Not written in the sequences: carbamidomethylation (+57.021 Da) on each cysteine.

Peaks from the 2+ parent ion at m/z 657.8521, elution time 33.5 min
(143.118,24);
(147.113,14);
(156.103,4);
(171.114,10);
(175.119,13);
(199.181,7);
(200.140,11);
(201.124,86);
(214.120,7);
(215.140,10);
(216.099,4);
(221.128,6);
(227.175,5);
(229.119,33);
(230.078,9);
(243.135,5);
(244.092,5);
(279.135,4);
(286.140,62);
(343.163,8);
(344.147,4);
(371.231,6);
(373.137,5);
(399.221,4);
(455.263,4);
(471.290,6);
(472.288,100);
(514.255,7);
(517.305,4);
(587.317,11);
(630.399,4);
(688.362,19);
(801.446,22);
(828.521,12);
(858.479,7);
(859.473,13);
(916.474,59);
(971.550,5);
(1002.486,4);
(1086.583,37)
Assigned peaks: y1 = 175.119, y4 = 472.288, y5 = 587.317, y6 = 688.362, y7 = 801.446, y8 = 916.474, y10 = 1086.583, b2 = 229.119, b3 = 286.140, b4 = 399.221, b5 = 514.255, y4-NH3 = 455.263, a2 = 201.124, a4 = 371.231, internal IG-CO = 143.118, internal IG = 171.114, internal LT = 215.140
Proposed peptide: DIGIDLTDPSLR [confident]
Modified residues: none; Elemental formula: C56H95N15O21; Monoisotopic mass: 1313.6827 Da; Precursor mass error: +5.3 ppm; Explained intensity: 76%; Cleavages seen: 8 of 11; Observed mass: 1313.690 Da; Order not fixed by the main ion series: D1-I2, P9-L11

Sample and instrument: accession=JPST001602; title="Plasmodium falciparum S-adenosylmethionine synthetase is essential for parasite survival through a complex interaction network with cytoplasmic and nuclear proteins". The sample: organism: Plasmodium falciparum; strain: NF54; extract: streptavidin pull-down of biotinylated proteins; method: nanoLC-MS/MS Orbitrap Exploris 480 DDA positive mode. The proteins underwent trypsin digestion. These are HCD spectra.